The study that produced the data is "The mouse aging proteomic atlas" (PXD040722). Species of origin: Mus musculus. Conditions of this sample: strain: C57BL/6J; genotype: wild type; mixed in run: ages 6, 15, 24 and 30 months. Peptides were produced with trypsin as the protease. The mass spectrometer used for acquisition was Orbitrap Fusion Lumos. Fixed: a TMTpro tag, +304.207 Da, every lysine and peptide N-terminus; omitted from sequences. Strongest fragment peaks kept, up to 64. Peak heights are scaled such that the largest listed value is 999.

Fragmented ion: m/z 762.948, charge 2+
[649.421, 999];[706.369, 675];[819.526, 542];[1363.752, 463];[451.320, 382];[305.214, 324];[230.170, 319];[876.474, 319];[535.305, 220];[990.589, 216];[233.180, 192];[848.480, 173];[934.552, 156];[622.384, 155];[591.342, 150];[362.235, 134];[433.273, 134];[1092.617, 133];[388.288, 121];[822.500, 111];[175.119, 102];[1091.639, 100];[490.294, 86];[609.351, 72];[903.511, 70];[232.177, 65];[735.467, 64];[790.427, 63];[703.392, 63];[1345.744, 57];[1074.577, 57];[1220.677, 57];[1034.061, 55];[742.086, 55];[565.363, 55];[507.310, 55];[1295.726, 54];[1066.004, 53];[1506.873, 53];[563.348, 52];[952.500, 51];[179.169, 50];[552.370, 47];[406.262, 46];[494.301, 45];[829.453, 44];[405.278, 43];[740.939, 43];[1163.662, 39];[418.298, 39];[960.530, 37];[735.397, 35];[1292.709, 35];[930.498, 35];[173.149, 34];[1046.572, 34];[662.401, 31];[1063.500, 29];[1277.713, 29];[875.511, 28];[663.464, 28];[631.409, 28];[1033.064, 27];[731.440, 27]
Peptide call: ETPASLGNK
Confidence in the match: 99%
Could also be: none found
PTMs: only the fixed ones
Calculated monoisotopic mass: 1523.8805 Da
Intensity explained: 25%
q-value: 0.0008
From protein: Mitochondrial brown fat uncoupling protein 1 (Ucp1, P12242)
Protein positions: 108-116
Species: Mus musculus
Precursor neutral mass: 1523.881 Da
Stretches of unproven order: P3-A4
Fragment ions:
[649.421, 999] unknown;[706.369, 675] unknown;[819.526, 542] unknown;[1363.752, 463] unknown;[451.320, 382] y(1);[305.214, 324] cleaved tag;[230.170, 319] unknown;[876.474, 319] unknown;[535.305, 220] b(2);[990.589, 216] y(7);[233.180, 192] unknown;[848.480, 173] unknown;[934.552, 156] unknown;[622.384, 155] y(3);[591.342, 150] unknown;[362.235, 134] unknown;[433.273, 134] unknown;[1092.617, 133] unknown;[388.288, 121] unknown;[822.500, 111] y(5);[175.119, 102] unknown;[1091.639, 100] y(8);[490.294, 86] unknown;[609.351, 72] unknown;[903.511, 70] b(6);[232.177, 65] unknown;[735.467, 64] y(4);[790.427, 63] b(5);[703.392, 63] b(4);[1345.744, 57] unknown;[1074.577, 57] b(8);[1220.677, 57] unknown;[1034.061, 55] unknown;[742.086, 55] unknown;[565.363, 55] y(2);[507.310, 55] a(2);[1295.726, 54] unknown;[1066.004, 53] unknown;[1506.873, 53] unknown;[563.348, 52] unknown;[952.500, 51] unknown;[179.169, 50] unknown;[552.370, 47] unknown;[406.262, 46] a(1);[494.301, 45] unknown;[829.453, 44] unknown;[405.278, 43] unknown;[740.939, 43] unknown;[1163.662, 39] unknown;[418.298, 39] unknown;[960.530, 37] b(7);[735.397, 35] unknown;[1292.709, 35] unknown;[930.498, 35] unknown;[173.149, 34] unknown;[1046.572, 34] unknown;[662.401, 31] unknown;[1063.500, 29] unknown;[1277.713, 29] unknown;[875.511, 28] a(6);[663.464, 28] unknown;[631.409, 28] unknown;[1033.064, 27] unknown;[731.440, 27] unknown